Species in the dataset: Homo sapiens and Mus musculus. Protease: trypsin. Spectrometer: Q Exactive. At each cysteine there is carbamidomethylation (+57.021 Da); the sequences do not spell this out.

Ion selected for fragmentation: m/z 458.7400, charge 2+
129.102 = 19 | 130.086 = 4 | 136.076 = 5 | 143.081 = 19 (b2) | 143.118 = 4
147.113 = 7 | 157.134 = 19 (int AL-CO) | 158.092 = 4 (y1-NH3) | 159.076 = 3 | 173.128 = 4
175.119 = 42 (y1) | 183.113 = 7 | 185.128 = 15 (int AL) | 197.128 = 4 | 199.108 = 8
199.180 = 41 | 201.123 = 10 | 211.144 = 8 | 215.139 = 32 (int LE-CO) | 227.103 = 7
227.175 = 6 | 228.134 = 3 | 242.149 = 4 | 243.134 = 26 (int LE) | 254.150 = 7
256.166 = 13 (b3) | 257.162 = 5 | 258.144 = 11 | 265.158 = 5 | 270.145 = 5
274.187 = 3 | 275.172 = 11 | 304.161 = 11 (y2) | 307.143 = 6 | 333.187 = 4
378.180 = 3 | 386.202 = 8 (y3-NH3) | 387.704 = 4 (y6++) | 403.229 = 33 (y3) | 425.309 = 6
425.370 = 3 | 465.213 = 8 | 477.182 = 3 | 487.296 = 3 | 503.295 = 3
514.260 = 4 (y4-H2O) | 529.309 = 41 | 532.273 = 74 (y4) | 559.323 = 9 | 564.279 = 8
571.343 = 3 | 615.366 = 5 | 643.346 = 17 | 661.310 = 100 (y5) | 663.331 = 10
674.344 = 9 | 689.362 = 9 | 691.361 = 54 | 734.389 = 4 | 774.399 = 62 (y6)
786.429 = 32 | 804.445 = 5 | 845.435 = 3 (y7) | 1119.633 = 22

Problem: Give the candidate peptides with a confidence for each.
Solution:
* AALEEVER (0.95)
* AALEEEVR (0.05)
More than one peptide fits the precursor and some of the fragments.